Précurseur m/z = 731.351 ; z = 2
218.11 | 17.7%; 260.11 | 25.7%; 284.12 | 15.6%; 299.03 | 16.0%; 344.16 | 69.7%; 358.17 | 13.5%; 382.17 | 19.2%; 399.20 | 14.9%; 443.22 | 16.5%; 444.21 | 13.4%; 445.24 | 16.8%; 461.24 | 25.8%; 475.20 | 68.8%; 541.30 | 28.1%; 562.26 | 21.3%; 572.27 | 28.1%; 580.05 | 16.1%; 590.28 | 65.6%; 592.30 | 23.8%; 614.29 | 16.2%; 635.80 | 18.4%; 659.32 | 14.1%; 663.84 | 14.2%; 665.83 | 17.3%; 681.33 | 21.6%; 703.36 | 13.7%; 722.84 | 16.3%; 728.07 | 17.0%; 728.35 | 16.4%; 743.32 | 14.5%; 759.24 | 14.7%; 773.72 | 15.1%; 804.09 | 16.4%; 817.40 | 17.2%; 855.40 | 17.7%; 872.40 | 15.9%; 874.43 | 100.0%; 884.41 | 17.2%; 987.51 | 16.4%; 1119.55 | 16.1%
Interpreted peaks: 461.24 y4, 590.28 y5, 703.36 y6, 874.43 y8, 987.51 y9, 344.16 b3, 475.20 b4, 443.22 y4-18, 444.21 y4-17, 572.27 y5-18, 855.40 b8-17, 614.29 b11-17^2, 722.84 prec-17^2, 260.11 int(QM)
Candidate peptides:
* TNQMIGNIEDKAQ - confident
Modifications: none; Elemental formula: C59H100N18O23S; Calculated monoisotopic mass: 1460.6929 Da; Explained intensity: 52%; Cleavages seen: 6 of 12

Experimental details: Note that the instrument was timsTOF Pro.